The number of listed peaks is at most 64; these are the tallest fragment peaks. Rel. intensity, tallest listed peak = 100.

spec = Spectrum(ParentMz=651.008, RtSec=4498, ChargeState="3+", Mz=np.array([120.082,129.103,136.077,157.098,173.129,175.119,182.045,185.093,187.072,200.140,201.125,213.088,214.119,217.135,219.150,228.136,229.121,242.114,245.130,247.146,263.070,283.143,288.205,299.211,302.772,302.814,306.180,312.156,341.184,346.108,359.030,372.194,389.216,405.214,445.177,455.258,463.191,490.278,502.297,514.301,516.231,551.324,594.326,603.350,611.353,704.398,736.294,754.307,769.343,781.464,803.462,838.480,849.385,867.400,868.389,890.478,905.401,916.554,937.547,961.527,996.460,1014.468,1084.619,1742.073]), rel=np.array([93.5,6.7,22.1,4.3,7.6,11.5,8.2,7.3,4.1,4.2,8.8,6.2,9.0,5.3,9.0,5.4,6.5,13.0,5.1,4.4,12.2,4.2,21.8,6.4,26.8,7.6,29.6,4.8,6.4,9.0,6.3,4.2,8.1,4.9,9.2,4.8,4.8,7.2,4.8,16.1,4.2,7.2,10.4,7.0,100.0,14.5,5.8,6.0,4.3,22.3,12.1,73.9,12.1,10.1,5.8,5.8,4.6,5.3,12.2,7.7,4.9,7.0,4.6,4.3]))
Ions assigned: 120.082 Imm-F | 129.103 int VG-CO | 157.098 int VG | 173.129 int TV-CO | 175.119 y1 | 201.125 int TV | 214.119 int VGG | 219.150 int VF-CO | 228.136 int GGL | 247.146 int VF | 263.070 b2 | 288.205 y2 | 306.180 y5++ | 346.108 b3-H2O | 405.214 int FSGL | 445.177 b4-H2O | 463.191 b4 | 514.301 y4 | 594.326 y5-NH3 | 611.353 y5 | 736.294 b7-H2O | 754.307 b7 | 781.464 y7 | 838.480 y8 | 849.385 b8-H2O | 867.400 b8 | 937.547 y9 | 996.460 b9-H2O | 1014.468 b9 | 1084.619 y10
Interpretation: DM[+15.9949]TVFSGLFVGGLPPELR
Probability correct: 0.99
Modified residues: oxidation on M2
Chemical formula: C89H139N21O26S
Calculated monoisotopic mass: 1949.9921 Da
Intensity explained: 68%
Bond coverage: 11 of 17
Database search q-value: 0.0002
Precursor neutral mass: 1950.002 Da
Residues the ladder does not order: D1-M2, T3-V4, F5-G7, G12-L13, P15-E16

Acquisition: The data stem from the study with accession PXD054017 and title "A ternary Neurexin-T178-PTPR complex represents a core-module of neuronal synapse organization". Species listed for the study: Mus musculus and Rattus norvegicus. Proteins were digested with trypsin. Fragmentation mode: HCD.